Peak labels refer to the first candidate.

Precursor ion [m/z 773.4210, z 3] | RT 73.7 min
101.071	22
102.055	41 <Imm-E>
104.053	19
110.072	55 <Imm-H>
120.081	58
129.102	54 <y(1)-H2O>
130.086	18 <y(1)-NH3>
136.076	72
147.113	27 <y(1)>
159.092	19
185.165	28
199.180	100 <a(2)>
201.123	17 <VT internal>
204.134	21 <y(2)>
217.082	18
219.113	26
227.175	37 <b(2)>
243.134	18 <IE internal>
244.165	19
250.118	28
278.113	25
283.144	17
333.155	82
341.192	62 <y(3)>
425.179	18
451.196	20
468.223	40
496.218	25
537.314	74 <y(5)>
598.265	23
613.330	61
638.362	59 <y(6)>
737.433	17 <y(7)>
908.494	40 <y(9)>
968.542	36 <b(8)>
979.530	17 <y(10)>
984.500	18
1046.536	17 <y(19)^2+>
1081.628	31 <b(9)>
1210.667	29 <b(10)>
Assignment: IIEELRDVLEEAGNVTPVHGK
Posterior probability: 90%
Modified residues: none
Matched intensity: 55%
Bonds covered: 12 of 20
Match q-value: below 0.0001
Species: Drosophila melanogaster

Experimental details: The sample under study is from Drosophila melanogaster. Enzyme used for proteolysis: trypsin. Spectra were recorded on Q Exactive using HCD fragmentation.